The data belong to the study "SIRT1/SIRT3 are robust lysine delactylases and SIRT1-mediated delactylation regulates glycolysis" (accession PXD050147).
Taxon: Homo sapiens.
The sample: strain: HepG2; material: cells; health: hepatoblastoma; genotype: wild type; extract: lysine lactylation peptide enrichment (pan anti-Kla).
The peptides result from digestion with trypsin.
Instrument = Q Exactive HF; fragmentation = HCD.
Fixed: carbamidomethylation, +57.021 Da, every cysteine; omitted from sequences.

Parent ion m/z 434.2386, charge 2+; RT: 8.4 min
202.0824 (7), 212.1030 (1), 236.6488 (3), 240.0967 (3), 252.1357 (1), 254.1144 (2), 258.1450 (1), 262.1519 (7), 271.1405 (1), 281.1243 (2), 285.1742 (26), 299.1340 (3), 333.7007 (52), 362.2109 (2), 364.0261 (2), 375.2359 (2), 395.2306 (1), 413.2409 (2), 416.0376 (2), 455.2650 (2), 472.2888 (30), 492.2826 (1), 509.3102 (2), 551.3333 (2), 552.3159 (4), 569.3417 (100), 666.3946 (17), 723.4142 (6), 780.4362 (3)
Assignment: SGGPPPK(lac)R (prob. 0.90)
Mods: lactylation on K7
Chemical formula: C37H62N12O12
Mass error: +1.9 ppm
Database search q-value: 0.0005
Organism: Homo sapiens
Measured neutral mass: 866.463 Da
What each peak is: [(202.0824, "b3"), (212.1030, "internal-GGP"), (252.1357, "internal-GPP"), (271.1405, "a4"), (281.1243, "b4-H2O"), (285.1742, "y4²⁺"), (299.1340, "b4"), (333.7007, "y5²⁺"), (362.2109, "y6²⁺"), (375.2359, "y2"), (395.2306, "internal-PPK(lac)"), (455.2650, "y3-NH3"), (472.2888, "y3"), (492.2826, "internal-PPPK(lac)"), (551.3333, "y4-H2O"), (552.3159, "y4-NH3"), (569.3417, "y4"), (666.3946, "y5"), (723.4142, "y6"), (780.4362, "y7")]